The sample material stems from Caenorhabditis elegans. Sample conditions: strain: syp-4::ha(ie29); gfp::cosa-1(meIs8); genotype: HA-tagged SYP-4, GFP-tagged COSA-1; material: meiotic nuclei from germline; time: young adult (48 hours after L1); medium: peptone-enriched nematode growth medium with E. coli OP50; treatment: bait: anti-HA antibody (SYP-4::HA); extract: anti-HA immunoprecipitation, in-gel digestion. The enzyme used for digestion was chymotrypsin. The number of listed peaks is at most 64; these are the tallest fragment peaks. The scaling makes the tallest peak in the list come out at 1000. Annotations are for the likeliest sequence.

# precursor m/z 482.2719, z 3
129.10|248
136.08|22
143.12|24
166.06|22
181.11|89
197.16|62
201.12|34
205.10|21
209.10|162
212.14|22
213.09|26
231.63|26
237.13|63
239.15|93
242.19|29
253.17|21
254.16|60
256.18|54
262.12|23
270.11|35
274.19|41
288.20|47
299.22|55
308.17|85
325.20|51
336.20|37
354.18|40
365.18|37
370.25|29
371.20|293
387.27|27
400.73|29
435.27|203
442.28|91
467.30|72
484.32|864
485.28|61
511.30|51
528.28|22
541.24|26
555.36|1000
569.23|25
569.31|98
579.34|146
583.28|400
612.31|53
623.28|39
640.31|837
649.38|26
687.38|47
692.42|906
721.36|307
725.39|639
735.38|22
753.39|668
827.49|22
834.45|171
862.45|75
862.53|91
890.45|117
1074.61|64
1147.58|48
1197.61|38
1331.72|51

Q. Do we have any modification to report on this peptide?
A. No, there is none to report.

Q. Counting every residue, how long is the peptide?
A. Length: 13 residues.

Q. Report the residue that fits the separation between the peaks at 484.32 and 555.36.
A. The separation is 71.04, consistent with alanine (A) at residue mass 71.04.

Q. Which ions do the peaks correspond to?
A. 555.36 is y(5), 692.42 is y(6), 484.32 is y(4), 640.31 is b(6), 753.39 is b(7), 725.39 is a(7), 583.28 is b(5), 371.20 is b(3), 209.10 is int HA, 890.45 is b(8), 239.15 is b(2)-NH3, 862.53 is y(8), 181.11 is int HA-CO, 308.17 is int GIH, 862.45 is a(8), 467.30 is y(4)-NH3, 1074.61 is y(10), 254.16 is int PR, 256.18 is b(2), 612.31 is a(6), 325.20 is int APR, 354.18 is b(3)-NH3, 623.28 is b(6)-NH3, 1197.61 is b(11)-NH3, 270.11 is int PDG, 370.25 is y(3)-NH3, 387.27 is y(3), 213.09 is int DP, 735.38 is b(7)-H2O

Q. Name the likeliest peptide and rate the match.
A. VRDPDGIHAPRVL, 0.99

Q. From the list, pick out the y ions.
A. y3, y4, y5, y6, y8 and y10.

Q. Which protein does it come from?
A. Transmembrane protein (CELE_F13D12.5, Q19393), residues 79 to 91.

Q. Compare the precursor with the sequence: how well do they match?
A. The calculated m/z is 482.2722, so the error is -0.5 ppm.

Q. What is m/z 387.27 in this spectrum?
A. The peak at m/z 387.27 belongs to y(3), i.e. the last 3 residues (RVL), charge 1+.